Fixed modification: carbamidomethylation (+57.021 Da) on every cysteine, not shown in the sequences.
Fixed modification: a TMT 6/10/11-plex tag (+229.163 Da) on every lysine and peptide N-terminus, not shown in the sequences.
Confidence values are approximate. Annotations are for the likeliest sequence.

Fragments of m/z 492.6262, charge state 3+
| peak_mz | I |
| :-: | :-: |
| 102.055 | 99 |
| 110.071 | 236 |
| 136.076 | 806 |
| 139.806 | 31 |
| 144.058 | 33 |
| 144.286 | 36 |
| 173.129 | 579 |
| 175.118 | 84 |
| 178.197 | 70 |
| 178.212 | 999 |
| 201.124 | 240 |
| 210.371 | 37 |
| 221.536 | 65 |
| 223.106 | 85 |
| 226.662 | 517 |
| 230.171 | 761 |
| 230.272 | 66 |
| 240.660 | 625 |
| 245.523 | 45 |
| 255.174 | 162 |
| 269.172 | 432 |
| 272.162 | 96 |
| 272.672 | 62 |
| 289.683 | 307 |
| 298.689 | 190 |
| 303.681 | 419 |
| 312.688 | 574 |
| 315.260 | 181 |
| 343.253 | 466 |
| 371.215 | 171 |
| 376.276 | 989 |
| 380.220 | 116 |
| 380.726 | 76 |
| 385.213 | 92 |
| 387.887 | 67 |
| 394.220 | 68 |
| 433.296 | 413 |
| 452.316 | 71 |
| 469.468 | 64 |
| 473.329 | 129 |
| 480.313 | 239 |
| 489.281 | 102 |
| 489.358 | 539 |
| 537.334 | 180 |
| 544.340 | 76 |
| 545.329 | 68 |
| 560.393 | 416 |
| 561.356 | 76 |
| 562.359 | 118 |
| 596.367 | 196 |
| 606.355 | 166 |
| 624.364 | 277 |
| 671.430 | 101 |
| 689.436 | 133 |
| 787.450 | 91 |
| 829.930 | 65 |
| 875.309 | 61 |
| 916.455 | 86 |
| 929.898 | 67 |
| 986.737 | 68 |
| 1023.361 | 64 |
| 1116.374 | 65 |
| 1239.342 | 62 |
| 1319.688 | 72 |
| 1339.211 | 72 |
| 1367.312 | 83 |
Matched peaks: 376.276 is y1+, 489.358 is y2+, 560.393 is y3+, 689.436 is y4+, 343.253 is b1+, 480.313 is b2+, 240.660 is b2++, 537.334 is b3+, 269.172 is b3++, 624.364 is b4+, 312.688 is b4++, 394.220 is b5++, 916.455 is b6+, 671.430 is y4-H2O+, 606.355 is b4-H2O+, 303.681 is b4-H2O++, 385.213 is b5-H2O++, 315.260 is a1+, 452.316 is a2+, 102.055 is immonium E, 110.071 is immonium H, 136.076 is immonium Y, 230.171 is cleaved tag
Candidate peptides: {"LHGSYEALK": "99%"}
Modified residues: only the fixed ones
Elemental formula: C62[13C]8H112N14[15N]2O18
From protein: Calpain-3 (Capn3, Q64691)
Position in protein: 212-220
Species: Mus musculus
Neutral mass: 1474.857 Da
Order not fixed by the main ion series: none

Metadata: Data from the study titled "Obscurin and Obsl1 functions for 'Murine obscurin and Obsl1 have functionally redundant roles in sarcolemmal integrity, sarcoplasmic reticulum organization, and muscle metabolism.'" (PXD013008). Species: Mus musculus. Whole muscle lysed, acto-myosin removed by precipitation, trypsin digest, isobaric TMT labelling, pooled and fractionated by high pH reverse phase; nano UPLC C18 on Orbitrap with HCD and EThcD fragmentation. Conditions of this sample: run type: fraction series; material: tibialis anterior muscle. The proteins underwent trypsin digestion. Tandem mass spectra were obtained on LTQ Orbitrap Elite by means of HCD fragmentation.